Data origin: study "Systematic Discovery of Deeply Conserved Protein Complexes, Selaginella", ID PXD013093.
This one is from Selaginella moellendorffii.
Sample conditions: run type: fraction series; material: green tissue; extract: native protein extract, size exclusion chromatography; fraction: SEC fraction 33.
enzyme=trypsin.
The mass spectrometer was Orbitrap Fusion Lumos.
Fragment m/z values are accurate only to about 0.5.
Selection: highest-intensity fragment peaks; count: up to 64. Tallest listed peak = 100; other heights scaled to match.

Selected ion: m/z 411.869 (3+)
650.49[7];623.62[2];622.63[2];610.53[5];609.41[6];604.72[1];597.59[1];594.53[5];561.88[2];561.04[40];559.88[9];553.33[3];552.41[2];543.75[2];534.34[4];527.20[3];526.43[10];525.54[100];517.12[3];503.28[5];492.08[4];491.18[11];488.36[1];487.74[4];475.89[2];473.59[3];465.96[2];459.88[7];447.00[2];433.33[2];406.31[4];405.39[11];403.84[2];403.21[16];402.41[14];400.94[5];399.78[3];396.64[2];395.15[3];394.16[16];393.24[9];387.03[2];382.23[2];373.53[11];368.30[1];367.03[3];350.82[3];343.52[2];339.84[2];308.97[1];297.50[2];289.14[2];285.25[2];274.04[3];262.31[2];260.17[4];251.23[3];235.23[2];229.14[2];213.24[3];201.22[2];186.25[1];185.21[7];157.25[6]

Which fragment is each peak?
a2+ = 157.25; b2+ = 185.21; y2+ = 260.17; y6-H2O++ = 393.24; y6++ = 402.41; a4+ = 403.21; y7++ = 459.88; y8++ = 525.54; y9++ = 561.04

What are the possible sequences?
LAMDYNHEIK, probability 99%

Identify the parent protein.
alanine--glyoxylate transaminase (SELMODRAFT_228964, D8SK20), residues 130 to 139; it is shared, with other genes numbering 1.

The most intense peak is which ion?
m/z 525.54 is labelled y8++, which refers to the last 8 residues (MDYNHEIK), charge 2+.

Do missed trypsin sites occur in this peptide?
Missed sites: 0.